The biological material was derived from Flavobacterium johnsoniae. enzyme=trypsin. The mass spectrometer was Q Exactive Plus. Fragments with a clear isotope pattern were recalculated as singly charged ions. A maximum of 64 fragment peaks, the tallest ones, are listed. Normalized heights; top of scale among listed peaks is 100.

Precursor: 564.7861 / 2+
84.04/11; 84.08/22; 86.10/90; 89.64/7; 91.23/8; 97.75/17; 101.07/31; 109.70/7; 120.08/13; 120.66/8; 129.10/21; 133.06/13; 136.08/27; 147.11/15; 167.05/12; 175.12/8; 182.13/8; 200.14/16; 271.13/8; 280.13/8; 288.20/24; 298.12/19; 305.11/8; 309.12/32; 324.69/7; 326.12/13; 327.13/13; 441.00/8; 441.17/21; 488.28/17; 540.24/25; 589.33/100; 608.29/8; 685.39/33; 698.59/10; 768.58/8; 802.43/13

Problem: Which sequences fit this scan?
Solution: [Gln->pyro-Glu]-QSQNVTAEIR (confidence 0.99)

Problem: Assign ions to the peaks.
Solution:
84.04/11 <a1>; 84.08/22 <?>; 86.10/90 <imm L/I>; 89.64/7 <?>; 91.23/8 <?>; 97.75/17 <?>; 101.07/31 <imm Q>; 109.70/7 <?>; 120.08/13 <?>; 120.66/8 <?>; 129.10/21 <?>; 133.06/13 <?>; 136.08/27 <?>; 147.11/15 <?>; 167.05/12 <?>; 175.12/8 <y1>; 182.13/8 <?>; 200.14/16 <?>; 271.13/8 <?>; 280.13/8 <?>; 288.20/24 <y2>; 298.12/19 <?>; 305.11/8 <?>; 309.12/32 <b3-18>; 324.69/7 <?>; 326.12/13 <?>; 327.13/13 <b3>; 441.00/8 <?>; 441.17/21 <b4>; 488.28/17 <y4>; 540.24/25 <b5>; 589.33/100 <y5>; 608.29/8 <?>; 685.39/33 <?>; 698.59/10 <?>; 768.58/8 <?>; 802.43/13 <y7>

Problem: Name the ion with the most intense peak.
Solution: The peak at m/z 589.33 comes from y5, that is, the last 5 residues (TAEIR), charge 1+.

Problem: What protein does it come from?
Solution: DUF4292 domain-containing protein (SAMN05444388_101880, A0A1M5HJ96), residues 67 to 76 (not unique: other genes encoding it, 1).

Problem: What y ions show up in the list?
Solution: y1, y2, y4, y5 and y7.